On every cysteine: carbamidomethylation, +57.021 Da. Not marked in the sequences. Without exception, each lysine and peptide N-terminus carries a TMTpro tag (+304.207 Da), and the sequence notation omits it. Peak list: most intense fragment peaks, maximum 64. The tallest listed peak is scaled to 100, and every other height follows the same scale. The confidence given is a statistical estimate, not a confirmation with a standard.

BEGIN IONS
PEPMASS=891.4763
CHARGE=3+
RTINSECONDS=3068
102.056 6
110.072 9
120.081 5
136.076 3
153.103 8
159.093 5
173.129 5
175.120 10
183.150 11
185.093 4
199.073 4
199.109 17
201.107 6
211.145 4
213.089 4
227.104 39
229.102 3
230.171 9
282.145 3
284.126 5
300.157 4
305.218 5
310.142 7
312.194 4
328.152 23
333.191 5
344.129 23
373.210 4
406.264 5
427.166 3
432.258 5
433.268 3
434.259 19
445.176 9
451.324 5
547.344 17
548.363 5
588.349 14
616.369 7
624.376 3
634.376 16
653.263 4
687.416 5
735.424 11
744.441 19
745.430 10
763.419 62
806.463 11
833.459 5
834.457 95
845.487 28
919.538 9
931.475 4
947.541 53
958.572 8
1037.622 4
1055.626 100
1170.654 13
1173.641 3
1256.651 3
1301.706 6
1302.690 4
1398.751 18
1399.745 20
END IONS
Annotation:
y11 1055.626
b5 834.457
b4 763.419
b6 947.541
int(PE) 227.104
y9 845.487
int(PMD) 344.129
int(PET) 328.152
y14 iso1 1399.745
b1 434.259
y8 744.441
y14 1398.751
int(TP) 199.109
b2 547.344
b3 634.376
y6 588.349
y12 1170.654
int(LP-CO) 183.150
a5 806.463
a4 735.424
y1 175.120
int(TPMD) 445.176
y10 958.572
b3-H2O 616.369
int(PET-H2O) 310.142
immonium E 102.056
int(PM-CO) 201.107
y7 687.416
y3 333.191
a1 406.264
whole tag 305.218
y4 432.258
int(LP) 211.145
int(DP-CO) 185.093
int(DP) 213.089
y11-H2O 1037.622
int(PIT) 312.194
int(PM) 229.102
b8 1173.641
First choice: ELSEALPETPMDPITGVGVVASR (high, 99%)
Molecular formula: C110[13C]7H195N27[15N]2O39S
Monoisotopic mass: 2671.4063 Da
Precursor error: +0.3 ppm
Matched intensity: 85%
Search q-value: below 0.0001
Protein's organism: Mus musculus
Observed mass: 2671.407 Da

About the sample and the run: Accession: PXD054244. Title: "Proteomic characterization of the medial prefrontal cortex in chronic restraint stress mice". Material from Mus musculus was analysed. Conditions of this sample: material: medial prefrontal cortex. The protease here was trypsin. Tandem mass spectra were obtained on Orbitrap Fusion Lumos.